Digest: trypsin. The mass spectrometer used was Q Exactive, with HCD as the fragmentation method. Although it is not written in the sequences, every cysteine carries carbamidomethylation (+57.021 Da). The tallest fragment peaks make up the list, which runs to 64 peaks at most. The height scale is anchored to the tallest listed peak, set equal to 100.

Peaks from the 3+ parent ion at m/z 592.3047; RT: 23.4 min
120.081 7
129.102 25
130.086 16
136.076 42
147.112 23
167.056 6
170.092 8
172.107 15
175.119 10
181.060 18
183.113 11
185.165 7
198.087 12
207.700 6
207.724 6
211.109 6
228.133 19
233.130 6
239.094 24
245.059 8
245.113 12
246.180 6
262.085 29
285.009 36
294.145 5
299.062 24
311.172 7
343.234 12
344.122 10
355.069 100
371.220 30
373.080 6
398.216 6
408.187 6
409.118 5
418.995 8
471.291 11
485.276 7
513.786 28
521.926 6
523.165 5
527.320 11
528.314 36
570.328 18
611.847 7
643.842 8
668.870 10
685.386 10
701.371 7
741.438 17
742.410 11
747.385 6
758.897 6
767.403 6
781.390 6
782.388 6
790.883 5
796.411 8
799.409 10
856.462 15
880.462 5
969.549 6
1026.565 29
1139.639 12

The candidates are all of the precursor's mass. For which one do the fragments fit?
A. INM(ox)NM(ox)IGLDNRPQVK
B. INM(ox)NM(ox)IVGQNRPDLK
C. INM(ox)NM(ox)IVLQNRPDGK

Pick A, INM(ox)NM(ox)IGLDNRPQVK. Tally of matched b and y ions: 14 for A, 8 for B and 7 for C.

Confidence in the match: 99%
Explained peaks: 147.112 y1, 246.180 y2, 471.291 y4, 741.438 y6, 371.220 y6++, 856.462 y7, 969.549 y8, 485.276 y8++, 1026.565 y9, 513.786 y9++, 1139.639 y10, 570.328 y10++, 643.842 y11++, 228.133 b2, 129.102 y1-H2O, 130.086 y1-NH3, 611.847 y11-CH4SO++, 211.109 b2-NH3, 311.172 b3-CH4SO, 409.118 internal M(ox)NM(ox), 523.165 internal NM(ox)NM(ox)